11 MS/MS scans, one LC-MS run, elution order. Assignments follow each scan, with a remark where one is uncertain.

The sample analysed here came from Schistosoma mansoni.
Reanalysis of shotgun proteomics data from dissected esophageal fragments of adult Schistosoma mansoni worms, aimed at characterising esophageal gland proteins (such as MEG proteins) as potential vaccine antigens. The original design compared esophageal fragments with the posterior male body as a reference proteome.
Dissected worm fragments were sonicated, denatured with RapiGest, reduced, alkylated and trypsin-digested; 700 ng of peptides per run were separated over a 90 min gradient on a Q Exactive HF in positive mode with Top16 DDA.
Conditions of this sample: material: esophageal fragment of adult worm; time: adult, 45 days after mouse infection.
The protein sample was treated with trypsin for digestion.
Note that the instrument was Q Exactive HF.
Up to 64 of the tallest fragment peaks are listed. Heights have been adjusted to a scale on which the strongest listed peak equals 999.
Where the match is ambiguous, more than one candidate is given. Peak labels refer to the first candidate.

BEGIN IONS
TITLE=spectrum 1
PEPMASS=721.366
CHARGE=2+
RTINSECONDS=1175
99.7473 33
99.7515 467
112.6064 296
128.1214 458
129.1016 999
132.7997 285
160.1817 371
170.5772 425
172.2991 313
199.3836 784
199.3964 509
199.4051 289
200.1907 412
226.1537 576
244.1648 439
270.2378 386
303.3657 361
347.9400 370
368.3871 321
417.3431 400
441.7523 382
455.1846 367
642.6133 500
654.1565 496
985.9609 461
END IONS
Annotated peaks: y1-H2O 129.1016, b2 226.1537, y2 244.1648
Best hit: KPSIETNQGDQPK
Assignment confidence: 60%
Could also be: nothing close
Precursor neutral mass: 1440.717 Da

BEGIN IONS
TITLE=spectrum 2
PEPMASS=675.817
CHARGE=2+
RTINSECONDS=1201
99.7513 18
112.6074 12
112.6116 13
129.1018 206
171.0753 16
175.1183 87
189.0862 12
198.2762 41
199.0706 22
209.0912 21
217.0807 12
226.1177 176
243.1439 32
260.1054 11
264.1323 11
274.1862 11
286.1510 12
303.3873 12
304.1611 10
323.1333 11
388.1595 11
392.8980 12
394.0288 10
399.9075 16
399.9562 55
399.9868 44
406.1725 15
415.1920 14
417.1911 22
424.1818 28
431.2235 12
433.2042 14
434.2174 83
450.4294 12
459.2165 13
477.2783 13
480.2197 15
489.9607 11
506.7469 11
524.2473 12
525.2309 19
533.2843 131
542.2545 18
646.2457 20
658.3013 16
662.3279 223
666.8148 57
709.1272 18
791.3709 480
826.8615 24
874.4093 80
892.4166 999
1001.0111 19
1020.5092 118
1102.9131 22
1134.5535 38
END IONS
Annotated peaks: y1 175.1183, a2 189.0862, b2-H2O 199.0706, b2 217.0807, int(NK) 243.1439, int(VC[Carbamidomethyl]) 260.1054, y2 274.1862, y3-NH3 417.1911, a4 431.2235, y3 434.2174, b4 459.2165, y4 533.2843, b5-H2O 542.2545, y5 662.3279, precursor-H2O²⁺ 666.8148, y6 791.3709, y7-H2O 874.4093, y7 892.4166, y8 1020.5092, y9 1134.5535
Best hit: ESNKTEEVC[Carbamidomethyl]VR
Assignment confidence: 99%
Could also be: nothing close
Chemical formula: C53H91N17O22S
Share of listed intensity explained: 71%
Precursor neutral mass: 1349.619 Da
Residues the ladder does not order: E1-S2

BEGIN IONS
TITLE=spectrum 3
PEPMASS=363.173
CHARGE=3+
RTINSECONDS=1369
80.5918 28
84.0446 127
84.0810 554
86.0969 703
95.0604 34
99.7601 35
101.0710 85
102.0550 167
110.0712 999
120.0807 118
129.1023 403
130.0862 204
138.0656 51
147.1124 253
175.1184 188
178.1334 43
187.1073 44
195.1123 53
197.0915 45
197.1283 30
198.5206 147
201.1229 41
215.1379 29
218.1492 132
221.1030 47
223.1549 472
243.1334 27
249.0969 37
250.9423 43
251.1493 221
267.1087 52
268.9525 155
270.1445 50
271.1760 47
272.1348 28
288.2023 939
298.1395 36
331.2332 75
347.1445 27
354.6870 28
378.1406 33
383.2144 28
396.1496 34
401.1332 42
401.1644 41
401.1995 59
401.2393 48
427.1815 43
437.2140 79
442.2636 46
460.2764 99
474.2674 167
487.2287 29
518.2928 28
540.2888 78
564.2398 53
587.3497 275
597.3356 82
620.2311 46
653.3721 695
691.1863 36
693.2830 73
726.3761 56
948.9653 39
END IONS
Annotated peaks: E-H2O immonium 84.0446, K-NH3 immonium 84.0810, L/I immonium 86.0969, E immonium 102.0550, H immonium 110.0712, y1-H2O 129.1023, y1-NH3 130.0862, y1 147.1124, y2-NH3 201.1229, y2 218.1492, b3-CH4SO 298.1395, y3 331.2332, y6-H2O²⁺ 354.6870, int(EHE-H2O) 378.1406, int(EHE) 396.1496, b4-CH4SO 427.1815, y4-H2O 442.2636, y4 460.2764, b5-CH4SO 564.2398, y5 597.3356, b6-CH4SO 693.2830, y6 726.3761
Best hit: M[Oxidation]DVEHEIAK
Assignment confidence: 99%
Could also be: nothing close
Chemical formula: C45H74N12O17S
Share of listed intensity explained: 47%
From protein: T-complex protein 1 subunit epsilon (G4VF75)
Residues: 86-94
Precursor neutral mass: 1086.497 Da
Residues the ladder does not order: M1-V3

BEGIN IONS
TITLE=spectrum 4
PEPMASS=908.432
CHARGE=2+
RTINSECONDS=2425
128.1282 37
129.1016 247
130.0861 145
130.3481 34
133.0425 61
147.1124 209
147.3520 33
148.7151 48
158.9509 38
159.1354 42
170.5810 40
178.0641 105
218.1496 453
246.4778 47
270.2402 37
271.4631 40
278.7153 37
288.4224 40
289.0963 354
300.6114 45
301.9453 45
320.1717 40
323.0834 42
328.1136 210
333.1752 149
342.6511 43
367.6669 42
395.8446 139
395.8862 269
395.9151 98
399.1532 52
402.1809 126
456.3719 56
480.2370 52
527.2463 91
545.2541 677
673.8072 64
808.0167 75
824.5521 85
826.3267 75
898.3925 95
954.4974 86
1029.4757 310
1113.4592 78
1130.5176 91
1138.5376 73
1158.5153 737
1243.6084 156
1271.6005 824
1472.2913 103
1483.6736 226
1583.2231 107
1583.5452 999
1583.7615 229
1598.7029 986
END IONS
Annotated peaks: y1-H2O 129.1016, y1-NH3 130.0861, a1 133.0425, y1 147.1124, y2 218.1496, b2 289.0963, int(PDD) 328.1136, y3 333.1752, b3 402.1809, y5-H2O 527.2463, y5 545.2541, b9 1029.4757, a10 1130.5176, b10 1158.5153, a11 1243.6084, b11 1271.6005, b13 1483.6736, b14 1598.7029
Best hit: C[Carbamidomethyl]QLAIDRGDELPDDAK
Assignment confidence: 98%
Could also be: nothing close
Chemical formula: C74H122N22O29S
Share of listed intensity explained: 63%
Precursor neutral mass: 1814.849 Da
Residues the ladder does not order: C1-Q2, A4-D9, P12-D13

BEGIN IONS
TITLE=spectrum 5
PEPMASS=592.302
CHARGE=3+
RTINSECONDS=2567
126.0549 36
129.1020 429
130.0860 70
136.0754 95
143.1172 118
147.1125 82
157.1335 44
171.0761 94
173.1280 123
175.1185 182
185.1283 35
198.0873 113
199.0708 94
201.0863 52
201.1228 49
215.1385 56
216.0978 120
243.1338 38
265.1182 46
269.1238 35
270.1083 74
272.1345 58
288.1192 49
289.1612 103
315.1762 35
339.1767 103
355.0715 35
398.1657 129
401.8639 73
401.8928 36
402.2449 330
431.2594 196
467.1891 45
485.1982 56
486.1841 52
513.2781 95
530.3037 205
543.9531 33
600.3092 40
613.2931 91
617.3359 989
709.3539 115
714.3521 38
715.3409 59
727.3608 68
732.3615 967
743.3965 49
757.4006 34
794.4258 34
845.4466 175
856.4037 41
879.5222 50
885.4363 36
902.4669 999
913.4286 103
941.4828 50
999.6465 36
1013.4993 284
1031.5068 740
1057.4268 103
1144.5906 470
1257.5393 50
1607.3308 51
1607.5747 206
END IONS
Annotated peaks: y1 175.1185, b2-H2O 198.0873, b2-NH3 199.0708, int(AE) 201.0863, int(LE-CO) 215.1385, b2 216.0978, int(LE) 243.1338, b3-H2O 269.1238, b3-NH3 270.1083, y2-NH3 272.1345, int(SAE) 288.1192, y2 289.1612, b4-H2O 398.1657, y3 402.2449, b5-H2O 485.1982, b5-NH3 486.1841, y4-NH3 513.2781, y4 530.3037, y5-NH3 600.3092, b6-H2O 613.2931, y5 617.3359, y6-H2O 714.3521, y6-NH3 715.3409, b7-NH3 727.3608, y6 732.3615, y7 845.4466, b8-NH3 856.4037, y8-NH3 885.4363, y8 902.4669, b9-NH3 913.4286, y9-H2O 1013.4993, y9 1031.5068, y10 1144.5906
Best hit: QSAESKLEGLDSQLNR
Assignment confidence: 99%
Could also be: nothing close
Chemical formula: C72H123N23O29
Share of listed intensity explained: 73%
Precursor neutral mass: 1773.884 Da
Residues the ladder does not order: Q1-S2, A3-K6

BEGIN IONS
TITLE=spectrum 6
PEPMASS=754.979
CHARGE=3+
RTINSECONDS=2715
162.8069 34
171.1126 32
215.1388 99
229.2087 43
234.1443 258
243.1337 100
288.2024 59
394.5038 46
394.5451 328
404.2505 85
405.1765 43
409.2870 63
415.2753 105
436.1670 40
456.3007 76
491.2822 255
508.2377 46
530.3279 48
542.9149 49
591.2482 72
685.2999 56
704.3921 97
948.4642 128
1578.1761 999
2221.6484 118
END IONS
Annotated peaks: a2 215.1388, y2 234.1443, b2 243.1337, y4 404.2505, int(C[Carbamidomethyl]FQ) 436.1670, y5 491.2822, b5 591.2482, y7 704.3921, y9 948.4642
Best hit: IETSC[Carbamidomethyl]FQC[Carbamidomethyl]C[Carbamidomethyl]EDENVSGISK
Assignment confidence: 90%
Could also be: nothing close
Chemical formula: C90H143N25O37S3
Share of listed intensity explained: 35%
From protein: 15 kDa selenoprotein (A0A5K4FCF6)
Residues: 50-68
Precursor neutral mass: 2261.915 Da
Residues the ladder does not order: I1-E2, T3-C5, F6-E10, D11-E12, N13-V14, G16-I17, S18-K19

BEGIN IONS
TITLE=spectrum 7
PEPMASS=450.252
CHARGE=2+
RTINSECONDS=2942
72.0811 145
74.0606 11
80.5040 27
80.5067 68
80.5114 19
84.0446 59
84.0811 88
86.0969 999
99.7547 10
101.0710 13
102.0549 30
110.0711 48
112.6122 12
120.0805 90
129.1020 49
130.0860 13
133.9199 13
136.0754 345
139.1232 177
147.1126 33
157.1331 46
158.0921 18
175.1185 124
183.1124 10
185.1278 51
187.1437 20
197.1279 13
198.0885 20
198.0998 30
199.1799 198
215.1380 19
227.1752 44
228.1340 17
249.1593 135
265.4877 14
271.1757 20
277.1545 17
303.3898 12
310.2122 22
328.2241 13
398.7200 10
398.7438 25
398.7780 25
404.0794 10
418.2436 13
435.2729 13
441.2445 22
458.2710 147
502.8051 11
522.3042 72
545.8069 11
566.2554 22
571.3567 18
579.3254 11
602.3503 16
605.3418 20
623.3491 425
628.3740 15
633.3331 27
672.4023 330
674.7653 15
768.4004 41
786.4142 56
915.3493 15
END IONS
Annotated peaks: T immonium 74.0606, L/I immonium 86.0969, F immonium 120.0805, Y immonium 136.0754, y1-NH3 158.0921, y1 175.1185, a2 249.1593, y2-NH3 271.1757, b2 277.1545, y3-NH3 418.2436, y3 435.2729, precursor-H2O²⁺ 441.2445, y4 522.3042, y5-H2O 605.3418, y5 623.3491, y6-H2O 768.4004, y6 786.4142
Best hit: LYTSFLR
Assignment confidence: 99%
Could also be: nothing close
Chemical formula: C43H66N10O11
Share of listed intensity explained: 54%
Precursor neutral mass: 898.489 Da
Residues the ladder does not order: F5-L6

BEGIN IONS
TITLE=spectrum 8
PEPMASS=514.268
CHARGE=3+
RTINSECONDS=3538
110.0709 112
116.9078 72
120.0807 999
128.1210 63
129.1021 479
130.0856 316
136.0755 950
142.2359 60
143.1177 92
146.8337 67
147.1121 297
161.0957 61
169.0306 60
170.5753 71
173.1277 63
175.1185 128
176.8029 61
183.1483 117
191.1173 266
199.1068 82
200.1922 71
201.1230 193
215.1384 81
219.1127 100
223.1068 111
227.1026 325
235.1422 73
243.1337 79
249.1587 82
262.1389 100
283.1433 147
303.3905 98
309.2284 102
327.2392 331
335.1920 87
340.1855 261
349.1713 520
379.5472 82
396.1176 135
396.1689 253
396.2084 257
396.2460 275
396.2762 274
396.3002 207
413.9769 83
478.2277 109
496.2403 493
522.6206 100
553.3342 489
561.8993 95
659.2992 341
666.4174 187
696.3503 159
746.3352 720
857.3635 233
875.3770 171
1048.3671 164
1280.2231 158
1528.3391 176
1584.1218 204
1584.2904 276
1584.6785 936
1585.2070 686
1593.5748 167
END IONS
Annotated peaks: F immonium 120.0807, y1-H2O 129.1021, y1-NH3 130.0856, Y immonium 136.0755, y1 147.1121, int(PE-CO) 199.1068, int(EL-CO) 215.1384, int(PE) 227.1026, int(EL) 243.1337, y2 262.1389, b3-H2O 309.2284, b3 327.2392, int(PEL) 340.1855, y3 349.1713, y4-H2O 478.2277, y4 496.2403, b5 553.3342, y5 659.2992, b6 666.4174, y6 746.3352, y7-H2O 857.3635, y7 875.3770
Best hit: KVVPELESYFSDK
Assignment confidence: 99%
Could also be: nothing close
Chemical formula: C71H109N15O23
Share of listed intensity explained: 52%
From protein: SmIrV1 protein (Q04702)
Residues: 199-211
Precursor neutral mass: 1539.782 Da
Residues the ladder does not order: K1-V3, P4-E5

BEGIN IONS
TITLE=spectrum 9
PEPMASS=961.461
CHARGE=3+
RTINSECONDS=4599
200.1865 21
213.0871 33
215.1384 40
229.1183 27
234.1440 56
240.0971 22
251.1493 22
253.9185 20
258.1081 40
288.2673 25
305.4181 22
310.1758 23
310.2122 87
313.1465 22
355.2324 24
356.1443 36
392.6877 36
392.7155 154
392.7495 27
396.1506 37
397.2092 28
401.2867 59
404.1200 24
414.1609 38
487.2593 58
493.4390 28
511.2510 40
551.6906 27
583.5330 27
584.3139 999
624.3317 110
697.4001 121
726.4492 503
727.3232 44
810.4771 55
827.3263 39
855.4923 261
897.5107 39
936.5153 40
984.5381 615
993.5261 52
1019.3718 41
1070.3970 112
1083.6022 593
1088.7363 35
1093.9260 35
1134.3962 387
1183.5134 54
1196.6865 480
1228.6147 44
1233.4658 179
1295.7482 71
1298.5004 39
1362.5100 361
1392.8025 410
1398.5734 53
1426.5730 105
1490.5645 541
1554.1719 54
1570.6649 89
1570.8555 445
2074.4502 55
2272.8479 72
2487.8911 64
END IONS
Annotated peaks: int(VE) 229.1183, int(EQ-H2O) 240.0971, int(EQ) 258.1081, int(PVL) 310.2122, int(EEP) 356.1443, y3 401.2867, y6 726.4492, y7 855.4923, y8 984.5381, b8 1019.3718, b9-CH4SO 1070.3970, y9 1083.6022, b9 1134.3962, y10 1196.6865, b10 1233.4658, y11 1295.7482, b11 1362.5100, y12 1392.8025, b12-CH4SO 1426.5730, b12 1490.5645
Best hit: [Acetyl]-M[Oxidation]EGNREDEDVEQPVLVEEPLDLIR
Assignment confidence: 99%
Could also be: nothing close
Chemical formula: C121H196N32O47S
Share of listed intensity explained: 59%
From protein: U6 snRNA-associated Sm-like protein LSm3 (LSM3, G4V9Z3)
Residues: 1-24
Precursor neutral mass: 2881.361 Da
Residues the ladder does not order: M1-E8, P19-D21, L22-R24
Looks chimeric with: LTPEELEQLNDDFDPDNSLLPPSQR [z=3] - b2 215.1384, y4 487.2593, y5 584.3139, y6 697.4001, y7 810.4771, y8 897.5107

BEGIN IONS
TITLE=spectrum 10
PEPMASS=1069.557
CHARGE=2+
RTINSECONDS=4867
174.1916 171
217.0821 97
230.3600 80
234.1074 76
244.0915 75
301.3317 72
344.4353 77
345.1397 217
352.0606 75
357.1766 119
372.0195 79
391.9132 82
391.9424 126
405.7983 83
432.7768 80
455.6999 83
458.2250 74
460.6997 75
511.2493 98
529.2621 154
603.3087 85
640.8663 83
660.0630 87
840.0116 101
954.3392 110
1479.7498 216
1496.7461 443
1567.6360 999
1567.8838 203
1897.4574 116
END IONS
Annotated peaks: b2 217.0821, b3 345.1397, int(DQI) 357.1766, b4 458.2250, b5-H2O 511.2493, b5 529.2621, y13-NH3 1479.7498
Best hit: TDQIAIPYGITIDFDTLNK
Assignment confidence: 90%
Could also be: nothing close
Chemical formula: C97H152N22O32
Share of listed intensity explained: 22%
Precursor neutral mass: 2137.099 Da
Residues the ladder does not order: T1-D2, I6-K19

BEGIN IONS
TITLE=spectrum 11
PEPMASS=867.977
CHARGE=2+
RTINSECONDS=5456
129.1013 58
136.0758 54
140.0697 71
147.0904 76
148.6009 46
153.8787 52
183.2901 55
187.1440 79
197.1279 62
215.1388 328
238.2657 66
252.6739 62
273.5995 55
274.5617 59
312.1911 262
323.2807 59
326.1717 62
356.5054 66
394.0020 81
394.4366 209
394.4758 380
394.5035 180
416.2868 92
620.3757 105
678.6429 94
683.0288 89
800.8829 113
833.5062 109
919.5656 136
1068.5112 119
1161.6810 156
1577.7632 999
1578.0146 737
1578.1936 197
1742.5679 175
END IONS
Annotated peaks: y1-H2O 129.1013, a2 187.1440, b2-H2O 197.1279, b2 215.1388, b3-H2O 326.1717, y4 416.2868, y6 620.3757, y9 919.5656, y11 1161.6810
Best hit: ITETELESVLGFLGVK
Assignment confidence: 90%
Could also be: nothing close
Chemical formula: C79H131N17O26
Share of listed intensity explained: 19%
From protein: Calmodulin (A0A3Q0KM81)
Residues: 29-44
Precursor neutral mass: 1733.939 Da
Residues the ladder does not order: I1-T2, E3-E5, L6-E7, S8-L10, G11-F12, L13-K16